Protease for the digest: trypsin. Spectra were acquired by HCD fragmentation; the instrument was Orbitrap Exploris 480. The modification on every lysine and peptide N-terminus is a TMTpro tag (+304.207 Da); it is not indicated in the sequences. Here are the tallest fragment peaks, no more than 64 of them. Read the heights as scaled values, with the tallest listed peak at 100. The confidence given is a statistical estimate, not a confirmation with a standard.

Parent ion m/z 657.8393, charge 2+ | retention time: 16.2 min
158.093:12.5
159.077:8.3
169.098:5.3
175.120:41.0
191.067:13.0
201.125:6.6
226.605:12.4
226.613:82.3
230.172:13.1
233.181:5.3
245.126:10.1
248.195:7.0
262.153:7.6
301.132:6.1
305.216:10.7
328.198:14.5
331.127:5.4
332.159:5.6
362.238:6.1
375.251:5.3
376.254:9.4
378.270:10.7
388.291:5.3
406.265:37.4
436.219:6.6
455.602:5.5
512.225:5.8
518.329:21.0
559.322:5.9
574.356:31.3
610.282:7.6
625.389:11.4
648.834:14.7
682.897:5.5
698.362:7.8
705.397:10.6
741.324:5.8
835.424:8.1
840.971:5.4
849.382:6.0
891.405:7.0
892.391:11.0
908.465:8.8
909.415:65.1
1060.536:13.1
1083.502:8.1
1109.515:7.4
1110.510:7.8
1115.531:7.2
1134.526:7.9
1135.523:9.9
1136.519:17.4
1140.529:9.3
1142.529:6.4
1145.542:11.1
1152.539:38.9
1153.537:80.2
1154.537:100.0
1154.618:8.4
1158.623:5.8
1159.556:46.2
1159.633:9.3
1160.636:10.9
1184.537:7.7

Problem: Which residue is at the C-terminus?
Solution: Arginine (R).

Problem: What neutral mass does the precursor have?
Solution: Subtract 1.00728 from the m/z and multiply the result by 2: 1313.664 Da.

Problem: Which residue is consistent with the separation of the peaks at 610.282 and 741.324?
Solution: The spacing of 131.042 matches methionine (M), whose residue mass is 131.040.

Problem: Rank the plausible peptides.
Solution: TPAMSSSSSR
Estimated confidence: 99%
Alternative assignments: none

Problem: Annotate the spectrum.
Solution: [(158.09, "y(1)-NH3"), (175.12, "y(1)"), (245.13, "y(2)-NH3"), (262.15, "y(2)"), (305.22, "whole tag"), (332.16, "y(3)-NH3"), (378.27, "a(1)"), (406.27, "b(1)"), (436.22, "y(4)"), (574.36, "b(3)"), (610.28, "y(6)"), (648.83, "p-H2O^2+"), (705.40, "b(4)"), (741.32, "y(7)"), (891.41, "y(9)-H2O"), (892.39, "y(9)-NH3"), (909.42, "y(9)")]

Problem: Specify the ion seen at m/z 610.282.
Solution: It is y(6) at m/z 610.282: the last 6 residues (SSSSSR), charge 1+.

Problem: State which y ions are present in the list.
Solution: y1, y2, y4, y6, y7 and y9.

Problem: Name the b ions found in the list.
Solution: b1, b3 and b4.

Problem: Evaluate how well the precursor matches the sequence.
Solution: From the calculated m/z, 657.8358, an error of +5.4 ppm follows.